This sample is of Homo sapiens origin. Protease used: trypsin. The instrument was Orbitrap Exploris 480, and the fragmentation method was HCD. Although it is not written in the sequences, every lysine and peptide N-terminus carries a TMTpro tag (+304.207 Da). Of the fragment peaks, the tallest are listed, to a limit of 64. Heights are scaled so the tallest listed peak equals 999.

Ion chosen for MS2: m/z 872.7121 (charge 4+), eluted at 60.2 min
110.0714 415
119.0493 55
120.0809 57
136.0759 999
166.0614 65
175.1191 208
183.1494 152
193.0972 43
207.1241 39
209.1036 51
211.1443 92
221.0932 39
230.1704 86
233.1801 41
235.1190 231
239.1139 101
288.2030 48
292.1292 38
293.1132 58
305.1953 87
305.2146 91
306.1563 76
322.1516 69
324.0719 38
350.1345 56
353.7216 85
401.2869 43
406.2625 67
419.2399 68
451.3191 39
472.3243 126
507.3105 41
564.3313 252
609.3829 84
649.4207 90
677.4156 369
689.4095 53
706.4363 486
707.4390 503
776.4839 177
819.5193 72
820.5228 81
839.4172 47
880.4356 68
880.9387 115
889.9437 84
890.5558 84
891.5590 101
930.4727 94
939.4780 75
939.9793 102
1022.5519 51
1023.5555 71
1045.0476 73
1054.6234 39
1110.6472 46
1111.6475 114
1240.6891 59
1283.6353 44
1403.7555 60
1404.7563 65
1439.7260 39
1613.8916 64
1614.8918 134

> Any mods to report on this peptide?
No, nothing to report.

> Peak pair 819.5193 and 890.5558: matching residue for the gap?
A residue mass of 71.0371, that of alanine (A), matches the observed gap of 71.0365.

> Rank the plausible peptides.
1. TTGIVMDSGDGVTHTVPIYEGYALPHAILR, probability 0.99

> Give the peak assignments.
110.0714 imm(H) | 136.0759 imm(Y) | 175.1191 y1 | 183.1494 internal-PI-CO | 193.0972 internal-GY-CO | 207.1241 internal-PH-CO | 209.1036 internal-HA | 211.1443 internal-PI | 221.0932 internal-GY | 235.1190 internal-PH | 239.1139 internal-TH | 288.2030 y2 | 292.1292 internal-GYA | 293.1132 internal-YE | 305.1953 y5++ | 305.2146 tag ion | 306.1563 internal-PHA | 350.1345 internal-YEG | 353.7216 y6++ | 401.2869 y3 | 406.2625 b1 | 419.2399 internal-ALPH | 472.3243 y4 | 507.3105 b2 | 564.3313 b3 | 609.3829 y5 | 649.4207 a4 | 677.4156 b4 | 689.4095 y6-NH3 | 706.4363 y6 | 776.4839 b5 | 819.5193 y7 | 890.5558 y8 | 1022.5519 b7 | 1110.6472 y10

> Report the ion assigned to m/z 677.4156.
The ion at m/z 677.4156 is b4, corresponding to the first 4 residues (TTGI), charge 1+.

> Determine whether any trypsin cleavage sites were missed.
It has none.

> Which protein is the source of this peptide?
Actin, cytoplasmic 2 (ACTG1, P63261), residues 148 to 177 (shared; other genes: 1).